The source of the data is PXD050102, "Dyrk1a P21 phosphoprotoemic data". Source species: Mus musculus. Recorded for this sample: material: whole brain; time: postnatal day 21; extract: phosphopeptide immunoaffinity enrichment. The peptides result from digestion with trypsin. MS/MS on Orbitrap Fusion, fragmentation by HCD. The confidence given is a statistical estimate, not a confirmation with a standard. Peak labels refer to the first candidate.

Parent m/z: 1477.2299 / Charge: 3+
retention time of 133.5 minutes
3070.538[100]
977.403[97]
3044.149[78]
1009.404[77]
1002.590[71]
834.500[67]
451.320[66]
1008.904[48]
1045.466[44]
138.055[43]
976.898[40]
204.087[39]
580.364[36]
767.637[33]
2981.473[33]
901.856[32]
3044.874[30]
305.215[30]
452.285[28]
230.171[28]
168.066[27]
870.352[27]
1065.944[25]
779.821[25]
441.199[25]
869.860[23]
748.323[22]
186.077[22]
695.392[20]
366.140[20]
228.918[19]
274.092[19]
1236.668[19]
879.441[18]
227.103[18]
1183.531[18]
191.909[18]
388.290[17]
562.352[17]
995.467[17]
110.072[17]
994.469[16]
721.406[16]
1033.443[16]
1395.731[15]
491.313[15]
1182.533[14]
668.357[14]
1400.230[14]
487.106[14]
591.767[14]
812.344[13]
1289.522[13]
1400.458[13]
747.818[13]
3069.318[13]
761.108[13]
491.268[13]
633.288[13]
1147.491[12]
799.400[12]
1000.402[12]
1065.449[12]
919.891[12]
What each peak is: {"451.320": "y(1)", "580.364": "y(2)", "695.392": "y(3)", "3044.149": "y(24)", "452.285": "b(1)", "668.357": "b(3)", "799.400": "b(4)", "1045.466": "b(6)", "1182.533": "b(7)", "591.767": "b(7)++", "779.821": "b(11)++", "901.856": "b(13)++", "1008.904": "b(15)++", "1065.449": "b(16)++", "562.352": "y(2)-H2O", "879.441": "y(5)-H3PO4", "994.469": "y(6)-H3PO4", "1289.522": "y(8)-H3PO4", "441.199": "internal PEVD", "110.072": "imm H", "305.215": "whole tag", "995.467": "y(6)-H3PO4 13C", "1009.404": "b(15)++ 13C", "1065.944": "b(16)++ 13C", "1183.531": "b(7) 13C"}
Suggested sequence: [TMTpro]-FSEMMDHM[Oxidation]GGDEDVDLPEVDGADDDS[Phospho]QDS[Phospho]DDEK[TMTpro]
Match confidence: confident, 99%
Mods: a TMTpro tag on the N-terminus, oxidation on M8, phosphorylation on S26, phosphorylation on S29 and a TMTpro tag on K33
Monoisotopic mass: 4428.6927 Da
Precursor error: -5.6 ppm
Share of listed intensity explained: 41%
Backbone bonds with an ion: 13 of 32
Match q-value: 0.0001
Source protein: Prostaglandin E synthase 3 (Ptges3, Q9R0Q7)
Position in protein: 123-155
Order taken from the database: S2-E3, M5-D6, M8-G9, G10-D11, E12-D13, V14-D15, P17-D30